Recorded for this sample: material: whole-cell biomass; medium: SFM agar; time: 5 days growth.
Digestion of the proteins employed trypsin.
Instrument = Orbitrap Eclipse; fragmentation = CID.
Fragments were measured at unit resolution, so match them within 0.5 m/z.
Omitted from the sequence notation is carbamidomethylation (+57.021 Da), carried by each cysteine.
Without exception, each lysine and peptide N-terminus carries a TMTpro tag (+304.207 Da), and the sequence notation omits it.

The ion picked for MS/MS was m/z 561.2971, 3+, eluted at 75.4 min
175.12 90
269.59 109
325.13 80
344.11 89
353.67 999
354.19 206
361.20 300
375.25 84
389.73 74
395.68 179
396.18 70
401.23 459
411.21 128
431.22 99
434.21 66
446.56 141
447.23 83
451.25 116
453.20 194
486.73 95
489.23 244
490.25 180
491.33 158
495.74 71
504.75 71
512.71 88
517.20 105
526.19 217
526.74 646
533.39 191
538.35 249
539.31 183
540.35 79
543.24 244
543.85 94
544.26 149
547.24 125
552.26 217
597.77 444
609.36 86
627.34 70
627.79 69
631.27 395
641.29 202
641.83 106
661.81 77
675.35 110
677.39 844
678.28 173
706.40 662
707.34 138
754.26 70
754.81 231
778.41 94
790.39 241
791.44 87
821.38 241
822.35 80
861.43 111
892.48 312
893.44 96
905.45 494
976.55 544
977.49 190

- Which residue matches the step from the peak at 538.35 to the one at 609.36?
  A difference of 71.01 is observed; it matches alanine (A), residue mass 71.04.

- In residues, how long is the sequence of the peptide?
  11 residues long.

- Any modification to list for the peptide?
  Nope.

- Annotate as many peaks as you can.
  {"y(1)": 175.12, "y(3)": 401.23, "y(4)": 538.35, "y(5)": 609.36, "y(6)": 706.40, "y(6) 2+": 353.67, "y(7)": 821.38, "y(7) 2+": 411.21, "y(8)": 892.48, "b(2)": 677.39, "b(3)": 790.39, "b(4)": 861.43, "b(5)": 976.55, "b(5) 2+": 489.23, "b(8) 2+": 641.29, "b(10) 2+": 754.26, "b(2) 13C": 678.28, "y(6) 13C": 707.34, "b(3) 13C": 791.44, "y(7) 13C": 822.35, "y(8) 13C": 893.44, "b(5) 13C": 977.49}

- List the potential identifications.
  WWIADPAHPER (99%)

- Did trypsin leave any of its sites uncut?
  No missed cleavages.

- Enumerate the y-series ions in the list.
  y1, y3, y4, y5, y6, y7 and y8.

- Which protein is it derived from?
  Putative peptidase (KY5_5229c, A0A291QFF3), residues 233 to 243.

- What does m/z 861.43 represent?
  What appears at m/z 861.43 is b(4), namely the first 4 residues (WWIA), charge 1+.